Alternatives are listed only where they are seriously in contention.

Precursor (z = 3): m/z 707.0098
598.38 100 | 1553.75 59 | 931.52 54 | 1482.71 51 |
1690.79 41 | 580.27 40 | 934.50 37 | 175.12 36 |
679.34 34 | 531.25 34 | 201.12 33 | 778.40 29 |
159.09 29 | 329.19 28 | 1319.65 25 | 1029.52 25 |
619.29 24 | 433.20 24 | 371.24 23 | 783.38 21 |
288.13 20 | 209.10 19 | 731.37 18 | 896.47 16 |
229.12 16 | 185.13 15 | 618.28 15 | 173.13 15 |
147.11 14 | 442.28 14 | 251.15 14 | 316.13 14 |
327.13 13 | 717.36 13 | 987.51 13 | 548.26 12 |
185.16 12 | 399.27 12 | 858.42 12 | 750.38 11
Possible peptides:
  EWLHAYSWDFADLRPGR - almost certain
Modifications: none | Calculated monoisotopic mass: 2118.0072 Da | Mass error: +0.2 ppm | Bonds covered: 8 of 16 | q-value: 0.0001 | Protein: DUF5736 domain-containing protein (A0A3Q0KQF3) | Location: 356-372 | Organism: Schistosoma mansoni
Peak labels: W immonium = 159.09 | y1 = 175.12 | int(DL-CO) = 201.12 | int(HA) = 209.10 | int(DL) = 229.12 | int(LH) = 251.15 | a2 = 288.13 | b2 = 316.13 | y3 = 329.19 | b4-H2O = 548.26 | y5 = 598.38 | y11 = 1319.65 | y12 = 1482.71 | y13 = 1553.75 | y14 = 1690.79

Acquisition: Species sampled: Schistosoma mansoni. The sample: material: male head; time: adult, 45 days after mouse infection; sex: male. Peptides were generated by digestion with trypsin.